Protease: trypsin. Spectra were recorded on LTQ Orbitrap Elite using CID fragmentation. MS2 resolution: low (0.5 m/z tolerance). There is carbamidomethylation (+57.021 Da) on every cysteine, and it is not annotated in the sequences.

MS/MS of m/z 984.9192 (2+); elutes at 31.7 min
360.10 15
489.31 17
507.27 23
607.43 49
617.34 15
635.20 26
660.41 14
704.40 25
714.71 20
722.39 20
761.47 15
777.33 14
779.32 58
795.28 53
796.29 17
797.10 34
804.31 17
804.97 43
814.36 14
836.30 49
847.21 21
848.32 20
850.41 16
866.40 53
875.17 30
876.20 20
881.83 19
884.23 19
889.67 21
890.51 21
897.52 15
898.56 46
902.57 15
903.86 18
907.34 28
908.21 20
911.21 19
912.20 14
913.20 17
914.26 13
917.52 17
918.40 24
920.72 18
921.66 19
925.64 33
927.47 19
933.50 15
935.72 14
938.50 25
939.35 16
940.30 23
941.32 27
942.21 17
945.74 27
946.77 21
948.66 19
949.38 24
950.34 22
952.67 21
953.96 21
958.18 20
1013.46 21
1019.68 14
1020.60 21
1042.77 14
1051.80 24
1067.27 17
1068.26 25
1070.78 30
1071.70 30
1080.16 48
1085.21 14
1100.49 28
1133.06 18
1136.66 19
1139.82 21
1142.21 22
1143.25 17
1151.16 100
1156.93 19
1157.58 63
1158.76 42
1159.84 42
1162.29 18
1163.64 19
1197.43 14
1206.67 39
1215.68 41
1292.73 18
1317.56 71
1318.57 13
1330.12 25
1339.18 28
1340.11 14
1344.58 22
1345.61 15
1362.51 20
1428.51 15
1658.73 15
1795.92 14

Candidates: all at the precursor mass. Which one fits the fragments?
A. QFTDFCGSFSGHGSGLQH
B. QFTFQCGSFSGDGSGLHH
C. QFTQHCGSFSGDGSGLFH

Option B.

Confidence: 99%
Fragment ions:
b(3)-NH3 360.10
b(4)-NH3 507.27
y(6) 607.43
y(7) 722.39
y(8) 779.32
b(6)-NH3 795.28
b(6)-NH3 M+1 796.29
y(15) 2+ 797.10
y(9) 866.40
b(8)-H2O 938.50
y(10) 1013.46
y(11) 1100.49
y(12) 1157.58
y(12) M+1 1158.76
y(13) 1317.56
y(13) M+1 1318.57
b(12)-H2O 1344.58
b(12)-H2O M+1 1345.61
b(12) 1362.51
b(16)-H2O 1658.73